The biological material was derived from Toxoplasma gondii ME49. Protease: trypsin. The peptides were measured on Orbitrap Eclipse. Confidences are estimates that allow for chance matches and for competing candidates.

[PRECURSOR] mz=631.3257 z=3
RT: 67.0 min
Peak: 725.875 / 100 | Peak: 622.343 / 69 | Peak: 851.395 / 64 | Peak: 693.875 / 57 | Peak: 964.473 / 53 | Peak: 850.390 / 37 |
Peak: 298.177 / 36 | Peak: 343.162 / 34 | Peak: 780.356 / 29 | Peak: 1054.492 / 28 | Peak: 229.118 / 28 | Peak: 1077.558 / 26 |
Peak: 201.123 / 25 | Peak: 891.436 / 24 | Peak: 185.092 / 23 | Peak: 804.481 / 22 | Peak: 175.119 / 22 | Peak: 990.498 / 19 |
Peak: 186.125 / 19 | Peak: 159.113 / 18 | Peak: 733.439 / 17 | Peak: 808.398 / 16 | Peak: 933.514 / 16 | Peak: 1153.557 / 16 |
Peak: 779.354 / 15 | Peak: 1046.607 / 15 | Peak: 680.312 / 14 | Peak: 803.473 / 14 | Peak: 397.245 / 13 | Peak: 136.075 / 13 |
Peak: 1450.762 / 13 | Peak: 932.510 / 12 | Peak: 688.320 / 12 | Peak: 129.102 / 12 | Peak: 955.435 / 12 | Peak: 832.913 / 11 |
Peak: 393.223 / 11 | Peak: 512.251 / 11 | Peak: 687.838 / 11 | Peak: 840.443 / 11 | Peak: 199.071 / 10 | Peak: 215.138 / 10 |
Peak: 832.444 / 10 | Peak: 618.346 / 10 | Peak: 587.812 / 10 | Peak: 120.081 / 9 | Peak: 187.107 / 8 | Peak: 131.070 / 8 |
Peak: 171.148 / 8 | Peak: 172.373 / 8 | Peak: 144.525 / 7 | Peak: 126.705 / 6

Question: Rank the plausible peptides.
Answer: VENVPSLVVM(ox)KGDDAFR
Reliability: 0.99

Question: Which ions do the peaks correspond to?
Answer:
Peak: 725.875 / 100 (y13 2+) | Peak: 622.343 / 69 (?) | Peak: 851.395 / 64 (?) | Peak: 693.875 / 57 (y13-CH4SO 2+) | Peak: 964.473 / 53 (?) | Peak: 850.390 / 37 (?) |
Peak: 298.177 / 36 (int PSL) | Peak: 343.162 / 34 (b3) | Peak: 780.356 / 29 (?) | Peak: 1054.492 / 28 (y9) | Peak: 229.118 / 28 (b2) | Peak: 1077.558 / 26 (?) |
Peak: 201.123 / 25 (a2) | Peak: 891.436 / 24 (y8-CH4SO) | Peak: 185.092 / 23 (?) | Peak: 804.481 / 22 (?) | Peak: 175.119 / 22 (y1) | Peak: 990.498 / 19 (y9-CH4SO) |
Peak: 186.125 / 19 (?) | Peak: 159.113 / 18 (?) | Peak: 733.439 / 17 (?) | Peak: 808.398 / 16 (y7) | Peak: 933.514 / 16 (?) | Peak: 1153.557 / 16 (y10) |
Peak: 779.354 / 15 (?) | Peak: 1046.607 / 15 (?) | Peak: 680.312 / 14 (y6) | Peak: 803.473 / 14 (?) | Peak: 397.245 / 13 (int VPSL) | Peak: 136.075 / 13 (?) |
Peak: 1450.762 / 13 (y13) | Peak: 932.510 / 12 (?) | Peak: 688.320 / 12 (?) | Peak: 129.102 / 12 (?) | Peak: 955.435 / 12 (y8) | Peak: 832.913 / 11 (?) |
Peak: 393.223 / 11 (y3) | Peak: 512.251 / 11 (?) | Peak: 687.838 / 11 (?) | Peak: 840.443 / 11 (?) | Peak: 199.071 / 10 (?) | Peak: 215.138 / 10 (?) |
Peak: 832.444 / 10 (?) | Peak: 618.346 / 10 (?) | Peak: 587.812 / 10 (?) | Peak: 120.081 / 9 (Imm-F) | Peak: 187.107 / 8 (?) | Peak: 131.070 / 8 (?) |
Peak: 171.148 / 8 (?) | Peak: 172.373 / 8 (?) | Peak: 144.525 / 7 (?) | Peak: 126.705 / 6 (?)

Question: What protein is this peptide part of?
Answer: Thioredoxin domain-containing protein (TGME49_201800, A0A125YM53), residues 187 to 203.

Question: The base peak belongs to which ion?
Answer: That peak, m/z 725.875, is y13 2+: the last 13 residues (PSLVVMKGDDAFR), charge 2+.

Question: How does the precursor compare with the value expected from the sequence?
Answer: Error +2.3 ppm vs. calculated m/z 631.3243.

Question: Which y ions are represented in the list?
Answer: y1, y3, y6, y7, y8, y9, y10 and y13.